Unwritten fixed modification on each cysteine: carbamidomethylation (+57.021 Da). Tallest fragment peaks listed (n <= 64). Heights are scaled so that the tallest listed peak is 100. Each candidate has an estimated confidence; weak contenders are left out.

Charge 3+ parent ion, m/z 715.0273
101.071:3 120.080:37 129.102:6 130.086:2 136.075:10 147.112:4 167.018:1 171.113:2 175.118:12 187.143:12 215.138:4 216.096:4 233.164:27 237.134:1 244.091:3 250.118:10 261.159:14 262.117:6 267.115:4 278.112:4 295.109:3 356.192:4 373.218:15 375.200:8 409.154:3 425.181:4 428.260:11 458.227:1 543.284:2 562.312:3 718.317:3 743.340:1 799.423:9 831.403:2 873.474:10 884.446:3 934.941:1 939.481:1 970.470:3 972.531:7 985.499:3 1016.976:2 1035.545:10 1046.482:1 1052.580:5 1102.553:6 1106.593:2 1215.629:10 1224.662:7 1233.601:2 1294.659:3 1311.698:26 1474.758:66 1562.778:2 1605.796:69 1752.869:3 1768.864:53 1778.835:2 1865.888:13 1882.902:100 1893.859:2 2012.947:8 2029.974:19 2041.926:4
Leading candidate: LFNYMYSTAPRPSLEPTR
P(correct): 0.99
PTMs: none
Mass error: +1.5 ppm
Intensity explained: 82%
Backbone bonds with an ion: 12 of 17
Protein match: [Pyruvate dehydrogenase (acetyl-transferring)] kinase isozyme 3, mitochondrial (PDK3, Q15120)
Position in protein: 300-317
Observed mass: 2142.060 Da
Order taken from the database: P10-R11, P12-E15, P16-T17
Annotated peaks:
101.071 3 unassigned
120.080 37 imm F
129.102 6 unassigned
130.086 2 unassigned
136.075 10 imm Y
147.112 4 unassigned
167.018 1 unassigned
171.113 2 unassigned
175.118 12 y1
187.143 12 unassigned
215.138 4 unassigned
216.096 4 unassigned
233.164 27 a2
237.134 1 unassigned
244.091 3 unassigned
250.118 10 int. NY-CO
261.159 14 b2
262.117 6 int. FN
267.115 4 int. YM-CO
278.112 4 int. NY
295.109 3 int. YM
356.192 4 y3-NH3
373.218 15 y3
375.200 8 b3
409.154 3 int. NYM
425.181 4 int. FNY
428.260 11 unassigned
458.227 1 unassigned
543.284 2 unassigned
562.312 3 y10++
718.317 3 unassigned
743.340 1 unassigned
799.423 9 y7
831.403 2 unassigned
873.474 10 unassigned
884.446 3 unassigned
934.941 1 unassigned
939.481 1 unassigned
970.470 3 unassigned
972.531 7 unassigned
985.499 3 unassigned
1016.976 2 unassigned
1035.545 10 y9-NH3
1046.482 1 unassigned
1052.580 5 y9
1102.553 6 unassigned
1106.593 2 y10-NH3
1215.629 10 unassigned
1224.662 7 y11
1233.601 2 unassigned
1294.659 3 y12-NH3
1311.698 26 y12
1474.758 66 y13
1562.778 2 unassigned
1605.796 69 y14
1752.869 3 unassigned
1768.864 53 y15
1778.835 2 unassigned
1865.888 13 y16-NH3
1882.902 100 y16
1893.859 2 unassigned
2012.947 8 y17-NH3
2029.974 19 y17
2041.926 4 unassigned

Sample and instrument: The sample was sourced from Homo sapiens. Sample details: strain: peripheral blood mononuclear cells; material: whole cell lysate; extract: affinity pull-down on immobilised UNC0965 (biotinylated UNC0638). Protein digestion was performed with trypsin. Instrument = Q Exactive. Multiply charged fragments may be listed at their singly charged m/z, since the data were charge-deconvoluted.